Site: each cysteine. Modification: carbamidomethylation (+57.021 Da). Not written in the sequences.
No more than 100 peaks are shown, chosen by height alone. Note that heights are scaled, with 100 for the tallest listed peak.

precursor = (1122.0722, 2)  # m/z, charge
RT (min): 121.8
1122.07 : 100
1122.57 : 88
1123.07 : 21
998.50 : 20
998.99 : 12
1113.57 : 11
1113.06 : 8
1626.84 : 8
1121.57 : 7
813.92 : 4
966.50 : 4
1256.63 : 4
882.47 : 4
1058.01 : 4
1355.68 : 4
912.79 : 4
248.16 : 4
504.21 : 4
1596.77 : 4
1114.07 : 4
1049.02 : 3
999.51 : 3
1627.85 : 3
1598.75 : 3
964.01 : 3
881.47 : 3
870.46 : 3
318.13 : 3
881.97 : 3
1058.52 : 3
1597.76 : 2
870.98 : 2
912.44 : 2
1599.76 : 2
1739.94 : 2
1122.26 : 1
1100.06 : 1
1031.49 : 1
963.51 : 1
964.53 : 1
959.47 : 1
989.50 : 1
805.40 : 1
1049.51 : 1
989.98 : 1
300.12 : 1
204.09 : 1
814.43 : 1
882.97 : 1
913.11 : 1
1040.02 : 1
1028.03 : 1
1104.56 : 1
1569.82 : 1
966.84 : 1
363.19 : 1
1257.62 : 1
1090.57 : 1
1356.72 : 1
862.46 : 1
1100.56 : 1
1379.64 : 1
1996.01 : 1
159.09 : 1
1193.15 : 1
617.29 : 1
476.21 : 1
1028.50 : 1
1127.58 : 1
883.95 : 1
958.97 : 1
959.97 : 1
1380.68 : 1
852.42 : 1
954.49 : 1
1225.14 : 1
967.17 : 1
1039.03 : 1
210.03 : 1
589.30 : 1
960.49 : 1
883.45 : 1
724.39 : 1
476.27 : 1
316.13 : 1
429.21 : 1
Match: TSEWIGTLVEQHRETLDTK (confidence 0.99)
PTMs: none; Molecular formula: C97H155N27O34; Monoisotopic mass: 2242.1230 Da; Error: +3.1 ppm; Explained intensity: 81%; Neutral mass: 2242.130 Da
Peak identities:
  159.09 immonium W
  248.16 y2+
  300.12 b3-H2O+
  316.13 internal EW
  318.13 b3+
  363.19 y3+
  476.21 a4+
  476.27 y4+
  504.21 b4+
  589.30 a5+
  617.29 b5+
  805.40 y14-NH3++
  813.92 y14++
  814.43 y14++ isotope
  862.46 y7+
  870.46 y15++
  954.49 y16-H2O++
  963.51 y16++
  964.01 y16++ isotope
  989.50 b17-H2O++
  989.98 b17-NH3++
  998.50 b17++
  998.99 b17++ isotope
  1028.03 y17++
  1040.02 b18-H2O++
  1049.02 b18++
  1113.06 parent-H2O++
  1113.57 parent-H2O++ isotope
  1114.07 parent-H2O++ 2nd isotope
  1122.07 parent++
  1122.57 parent++ isotope
  1123.07 parent++ 2nd isotope
  1127.58 y9+
  1256.63 y10+
  1257.62 y10+ isotope
  1355.68 y11+
  1569.82 y13+
  1626.84 y14+
  1627.85 y14+ isotope
  1739.94 y15+
  1996.01 b17+

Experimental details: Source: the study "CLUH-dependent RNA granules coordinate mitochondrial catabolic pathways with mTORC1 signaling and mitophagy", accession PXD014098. Sample origin: Mus musculus. Conditions of this sample: material: primary hepatocytes; genotype: liver-specific Cluh knockout. Digestion enzyme: trypsin. Instrument used: Q Exactive. Fragmentation used: HCD.